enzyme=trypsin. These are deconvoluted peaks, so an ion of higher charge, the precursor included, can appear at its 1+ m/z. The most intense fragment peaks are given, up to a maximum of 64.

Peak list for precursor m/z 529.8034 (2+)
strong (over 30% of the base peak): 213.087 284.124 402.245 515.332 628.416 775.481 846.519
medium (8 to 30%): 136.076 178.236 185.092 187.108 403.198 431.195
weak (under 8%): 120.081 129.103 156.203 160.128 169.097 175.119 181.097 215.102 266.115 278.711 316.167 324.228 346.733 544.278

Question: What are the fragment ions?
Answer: 175.119 -> y1, 402.245 -> y4, 515.332 -> y5, 628.416 -> y6, 775.481 -> y7, 846.519 -> y8, 213.087 -> b2, 284.124 -> b3, 431.195 -> b4, 544.278 -> b5, 266.115 -> b3-H2O, 185.092 -> a2, 403.198 -> a4, 169.097 -> PA internal, 316.167 -> PAF internal, 120.081 -> imm. F

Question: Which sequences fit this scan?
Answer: DPAFLLGAVR
Match probability: 99%
Runners-up: none found

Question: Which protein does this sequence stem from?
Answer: Vacuolar fusion protein MON1 homolog (LOC126911391, A0A9R0DW61, Spodoptera frugiperda), residues 257 to 266; number of other genes with the same peptide: 1.